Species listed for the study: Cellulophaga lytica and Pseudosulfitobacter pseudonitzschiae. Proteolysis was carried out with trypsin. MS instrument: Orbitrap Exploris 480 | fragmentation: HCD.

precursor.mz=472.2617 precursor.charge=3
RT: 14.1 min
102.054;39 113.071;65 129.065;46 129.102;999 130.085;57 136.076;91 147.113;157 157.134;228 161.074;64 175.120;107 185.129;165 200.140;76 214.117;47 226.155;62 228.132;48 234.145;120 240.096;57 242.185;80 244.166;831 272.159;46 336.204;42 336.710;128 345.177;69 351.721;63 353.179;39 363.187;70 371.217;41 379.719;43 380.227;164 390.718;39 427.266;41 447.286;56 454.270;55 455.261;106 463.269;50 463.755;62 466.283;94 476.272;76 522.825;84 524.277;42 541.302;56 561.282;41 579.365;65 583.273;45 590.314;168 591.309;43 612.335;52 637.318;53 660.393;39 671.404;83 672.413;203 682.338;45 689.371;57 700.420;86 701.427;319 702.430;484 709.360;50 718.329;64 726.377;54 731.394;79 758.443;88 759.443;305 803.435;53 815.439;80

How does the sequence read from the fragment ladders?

The precursor ion at m/z 472.2617 carries charge 3+, so its neutral mass is 1413.763 Da.

The y series goes from the C-terminus, and its starting value is water plus a proton (19.018):
y1 147.113: +128.095 = K
y2 234.145: +87.032 = S
y3 363.187: +129.042 = E
y4 476.272: +113.085 = L/I
y5 590.314: +114.042 = N
y6 689.371: +99.057 = V
End of the y ladder to MH+: 725.40 = a stretch that the mass alone does not identify

b ions: N-terminus first, starting mass one proton (1.007):
b 427.266: +426.259 = a stretch that the mass alone does not identify
b 541.302: +114.036 = N
b 612.335: +71.033 = A
b 726.377: +114.042 = N

Partial sequence: {426.259}NANVNLESK. Read L as L or I.

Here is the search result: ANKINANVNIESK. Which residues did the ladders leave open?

426.259 = ANKI (calculated 426.259)
The whole peptide comes to 1413.758 Da, against 1413.763 measured.

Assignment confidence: 0.99
Ion assignments: 147.113 [y1] | 234.145 [y2] | 363.187 [y3] | 476.272 [y4] | 590.314 [y5] | 689.371 [y6] | 803.435 [y7] | 427.266 [b4] | 541.302 [b5] | 612.335 [b6] | 726.377 [b7] | 591.309 [b11^2+] | 129.102 [y1-H2O] | 130.085 [y1-NH3] | 345.177 [y3-H2O] | 524.277 [b5-NH3] | 709.360 [b7-NH3] | 102.054 [imm E]